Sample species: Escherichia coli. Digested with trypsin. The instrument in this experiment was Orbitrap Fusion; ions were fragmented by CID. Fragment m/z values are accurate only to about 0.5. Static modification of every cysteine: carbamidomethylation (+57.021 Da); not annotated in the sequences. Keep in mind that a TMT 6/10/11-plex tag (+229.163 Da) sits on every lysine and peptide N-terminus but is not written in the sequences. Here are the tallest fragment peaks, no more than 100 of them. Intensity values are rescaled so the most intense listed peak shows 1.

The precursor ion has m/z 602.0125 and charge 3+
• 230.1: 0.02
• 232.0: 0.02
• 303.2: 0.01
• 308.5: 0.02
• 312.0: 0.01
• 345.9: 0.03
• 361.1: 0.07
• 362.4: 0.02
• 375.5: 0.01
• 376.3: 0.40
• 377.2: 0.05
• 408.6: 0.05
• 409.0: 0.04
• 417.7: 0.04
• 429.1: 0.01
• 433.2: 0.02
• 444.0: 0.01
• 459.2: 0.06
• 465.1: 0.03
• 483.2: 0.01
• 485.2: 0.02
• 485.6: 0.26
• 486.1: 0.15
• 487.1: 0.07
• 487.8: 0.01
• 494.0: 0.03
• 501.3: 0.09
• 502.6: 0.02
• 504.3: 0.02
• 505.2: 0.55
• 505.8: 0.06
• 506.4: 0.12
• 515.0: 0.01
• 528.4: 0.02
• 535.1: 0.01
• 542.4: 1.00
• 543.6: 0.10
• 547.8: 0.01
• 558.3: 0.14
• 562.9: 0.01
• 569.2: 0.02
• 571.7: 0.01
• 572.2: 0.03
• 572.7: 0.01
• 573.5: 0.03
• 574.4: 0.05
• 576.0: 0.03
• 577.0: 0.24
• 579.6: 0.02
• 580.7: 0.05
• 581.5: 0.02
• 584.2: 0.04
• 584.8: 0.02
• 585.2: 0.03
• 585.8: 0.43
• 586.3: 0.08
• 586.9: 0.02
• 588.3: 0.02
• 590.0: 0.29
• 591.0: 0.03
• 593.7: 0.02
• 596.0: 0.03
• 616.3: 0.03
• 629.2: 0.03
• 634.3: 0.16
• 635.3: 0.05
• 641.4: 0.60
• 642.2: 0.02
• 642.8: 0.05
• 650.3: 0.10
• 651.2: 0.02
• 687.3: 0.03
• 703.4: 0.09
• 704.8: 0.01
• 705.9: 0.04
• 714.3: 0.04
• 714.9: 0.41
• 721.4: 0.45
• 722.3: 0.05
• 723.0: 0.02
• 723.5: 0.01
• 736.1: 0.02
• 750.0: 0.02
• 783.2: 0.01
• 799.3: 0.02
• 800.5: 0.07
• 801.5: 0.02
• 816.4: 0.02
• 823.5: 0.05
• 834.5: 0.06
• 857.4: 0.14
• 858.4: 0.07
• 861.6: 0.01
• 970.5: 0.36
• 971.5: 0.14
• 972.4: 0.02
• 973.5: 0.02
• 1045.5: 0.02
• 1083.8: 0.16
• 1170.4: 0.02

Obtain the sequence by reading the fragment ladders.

The precursor appears at m/z 602.0125 with charge 3+; its neutral mass is 1803.016 Da.

y ladder (C-terminus first), start = water + proton (19.018):
y1 376.3: +357.3 = K(+229.16)
y2 505.2: +128.9 = E
y3 634.3: +129.1 = E
y4 721.4: +87.1 = S
y5 834.5: +113.1 = L/I
From the final y ion to the full peptide (MH+): 969.5 = a gap (residues unknown)

b ions, from the N-terminus, starting at a proton (1.007):
b ion 572.2: +571.2 = a gap consistent with R + W, after taking off the terminal +229.16
b ion 687.3: +115.1 = D
b ion 800.5: +113.2 = L/I
b ion 857.4: +56.9 = G
b ion 970.5: +113.1 = L/I
b ion 1083.8: +113.3 = L/I

Result: [gap 571.2]DLGLLSEEK, incomplete where a mass is shown. Leu and Ile weigh the same, so both are written L.

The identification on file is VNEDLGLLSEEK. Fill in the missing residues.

571.2: (tmt)-VNE, 571.317 by calculation
The whole peptide comes to 1803.003 Da, against 1803.016 measured.

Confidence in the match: almost certain
Fragment assignments: y1 at 376.3, y1 iso1 at 377.2, y5^2+ at 417.7, b7^2+ at 485.6, y2 at 505.2, b8^2+ at 542.4, b3 at 572.2, b9-H2O^2+ at 577.0, b9^2+ at 585.8, y3-H2O at 616.3, y3 at 634.3, y3 iso1 at 635.3, b10-H2O^2+ at 641.4, b10^2+ at 650.3, b4 at 687.3, y4-H2O at 703.4, b11-H2O^2+ at 705.9, b11^2+ at 714.9, y4 at 721.4, y4 iso1 at 722.3, b5 at 800.5, b5 iso1 at 801.5, y5 at 834.5, b6 at 857.4, b6 iso1 at 858.4, b7 at 970.5, b7 iso1 at 971.5, b8 at 1083.8